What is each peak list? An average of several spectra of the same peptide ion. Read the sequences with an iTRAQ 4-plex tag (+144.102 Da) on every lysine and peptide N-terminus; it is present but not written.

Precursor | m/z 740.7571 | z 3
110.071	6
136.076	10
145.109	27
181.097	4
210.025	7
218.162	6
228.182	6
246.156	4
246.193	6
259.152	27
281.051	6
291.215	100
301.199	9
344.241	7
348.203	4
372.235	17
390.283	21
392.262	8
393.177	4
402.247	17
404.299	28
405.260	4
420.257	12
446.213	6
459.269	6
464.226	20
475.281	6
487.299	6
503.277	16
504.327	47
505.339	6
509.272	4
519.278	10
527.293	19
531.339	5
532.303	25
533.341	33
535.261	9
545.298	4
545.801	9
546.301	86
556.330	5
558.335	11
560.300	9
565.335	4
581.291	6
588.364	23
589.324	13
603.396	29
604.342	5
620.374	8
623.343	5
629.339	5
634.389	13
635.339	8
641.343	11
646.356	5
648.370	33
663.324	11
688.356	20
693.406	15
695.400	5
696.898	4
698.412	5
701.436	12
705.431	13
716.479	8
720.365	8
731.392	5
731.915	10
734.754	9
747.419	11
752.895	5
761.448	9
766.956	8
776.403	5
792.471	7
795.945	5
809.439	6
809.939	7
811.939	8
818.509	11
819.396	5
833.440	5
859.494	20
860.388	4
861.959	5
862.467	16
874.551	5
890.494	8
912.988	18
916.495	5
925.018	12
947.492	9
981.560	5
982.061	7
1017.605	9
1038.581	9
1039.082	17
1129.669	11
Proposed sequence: NIMGQMKPTGGTLVNVK (99%)
Backbone bonds with an ion: 13 of 16; Residues the ladder does not order: P8-G10, G11-T12
Fragment matches:
| m/z | ion |
|---|---|
| 291.215 | y1 |
| 546.301 | b7²⁺ |
| 504.327 | y3 |
| 603.396 | y4 |
| 145.109 | cleaved tag |
| 259.152 | b1 |
| 532.303 | a4 |
| 390.283 | y2 |
| 859.494 | y14²⁺ |
| 688.356 | b5 |
| 372.235 | b2 |
| 503.277 | b3 |
| 589.324 | GQMK internal |
| 925.018 | y15²⁺ |
| 701.436 | y11²⁺ |
| 1129.669 | y10 |
| 734.754 | parent-H2O³⁺ |
| 560.300 | b4 |
| 766.956 | y12²⁺ |
| 716.479 | y5 |
| 809.939 | b13²⁺+i |
| 982.061 | y16²⁺+i |
| 344.241 | a2 |
| 809.439 | b13²⁺ |
| 475.281 | a3 |
| 487.299 | y3-NH3 |
| 556.330 | y10-H2O²⁺ |
| 752.895 | b12²⁺ |
| 916.495 | y15-NH3²⁺ |
| 874.551 | y7 |
| 819.396 | b6 |
| 981.560 | y16²⁺ |
| 565.335 | y10²⁺ |

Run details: The sample was prepared from Plasmodium falciparum. Fragmentation technique: HCD.